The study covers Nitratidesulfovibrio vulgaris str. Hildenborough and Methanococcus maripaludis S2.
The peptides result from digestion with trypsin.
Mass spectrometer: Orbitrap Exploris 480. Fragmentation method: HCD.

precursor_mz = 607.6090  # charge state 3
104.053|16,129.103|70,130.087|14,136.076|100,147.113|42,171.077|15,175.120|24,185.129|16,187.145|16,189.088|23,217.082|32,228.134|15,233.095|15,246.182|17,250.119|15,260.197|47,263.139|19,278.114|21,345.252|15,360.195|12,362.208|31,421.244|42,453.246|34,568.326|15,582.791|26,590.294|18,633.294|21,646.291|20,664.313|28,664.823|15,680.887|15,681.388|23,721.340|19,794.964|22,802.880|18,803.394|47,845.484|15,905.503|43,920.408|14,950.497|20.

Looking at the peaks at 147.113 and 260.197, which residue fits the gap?
Here the gap is 113.084, a match for leucine or isoleucine (L/I) with its residue mass of 113.084.

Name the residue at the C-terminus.
K = lysine.

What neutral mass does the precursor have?
A neutral mass of 1819.805 Da follows from (m/z − 1.00728) × 3.

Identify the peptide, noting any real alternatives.
TDYNYGSDPYNRDIK 99%

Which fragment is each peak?
Y immonium	136.076
y1-18	129.103
y2	260.197
y1	147.113
y7(2+)	453.246
b2	217.082
y11(2+)	664.313
y10(2+)	582.791
a2	189.088
internal PYNRD	646.291
y12(2+)	721.340
y13(2+)	802.880
y1-17	130.087

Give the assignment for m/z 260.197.
m/z 260.197 is y2: the last 2 residues (IK), charge 1+.